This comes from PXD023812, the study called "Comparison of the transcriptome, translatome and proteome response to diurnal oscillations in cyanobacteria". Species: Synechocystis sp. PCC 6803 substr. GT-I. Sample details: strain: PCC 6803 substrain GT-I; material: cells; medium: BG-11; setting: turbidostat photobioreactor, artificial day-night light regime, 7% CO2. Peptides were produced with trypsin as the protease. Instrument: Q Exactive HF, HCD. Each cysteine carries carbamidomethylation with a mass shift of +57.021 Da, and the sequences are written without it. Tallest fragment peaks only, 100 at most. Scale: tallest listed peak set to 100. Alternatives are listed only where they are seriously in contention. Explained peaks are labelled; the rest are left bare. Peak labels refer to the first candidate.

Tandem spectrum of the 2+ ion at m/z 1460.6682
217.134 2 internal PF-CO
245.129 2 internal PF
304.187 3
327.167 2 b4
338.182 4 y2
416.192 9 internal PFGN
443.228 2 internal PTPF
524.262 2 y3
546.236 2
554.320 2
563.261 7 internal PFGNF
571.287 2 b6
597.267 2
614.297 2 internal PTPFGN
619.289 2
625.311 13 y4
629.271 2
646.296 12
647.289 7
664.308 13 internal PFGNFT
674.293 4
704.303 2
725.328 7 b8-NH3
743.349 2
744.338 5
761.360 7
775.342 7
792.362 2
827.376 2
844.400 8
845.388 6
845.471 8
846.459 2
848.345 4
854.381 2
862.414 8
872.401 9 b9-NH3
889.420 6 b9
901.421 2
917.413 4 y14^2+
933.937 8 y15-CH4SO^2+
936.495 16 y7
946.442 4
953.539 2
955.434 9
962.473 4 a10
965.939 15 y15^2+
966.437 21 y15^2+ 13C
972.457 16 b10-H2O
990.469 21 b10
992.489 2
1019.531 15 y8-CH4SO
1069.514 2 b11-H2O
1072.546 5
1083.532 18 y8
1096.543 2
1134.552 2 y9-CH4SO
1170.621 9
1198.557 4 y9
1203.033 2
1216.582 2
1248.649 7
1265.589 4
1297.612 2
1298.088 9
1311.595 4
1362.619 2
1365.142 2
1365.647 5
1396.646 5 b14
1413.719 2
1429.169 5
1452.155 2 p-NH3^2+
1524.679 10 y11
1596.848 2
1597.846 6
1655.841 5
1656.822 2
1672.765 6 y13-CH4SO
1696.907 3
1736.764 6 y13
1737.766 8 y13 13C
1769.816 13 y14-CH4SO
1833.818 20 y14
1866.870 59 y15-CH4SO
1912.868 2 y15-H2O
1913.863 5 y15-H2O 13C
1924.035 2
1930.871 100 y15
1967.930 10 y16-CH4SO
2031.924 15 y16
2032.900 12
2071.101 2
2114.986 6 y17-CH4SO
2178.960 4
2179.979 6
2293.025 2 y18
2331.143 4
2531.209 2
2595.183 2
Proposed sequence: GAPTPFGNFTPPPDYYDM[+15.9949]PTITWYR
Certainty: 0.99
Modified residues: oxidation on M18
Elemental formula: C138H186N30O39S
Precursor error: +0.1 ppm
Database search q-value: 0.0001
Taxon: Synechocystis sp.
Precursor neutral mass: 2919.322 Da
Order not fixed by the main ion series: G1-T4, P5-F6, N8-F9, P13-D14, P19-I21, Y24-R25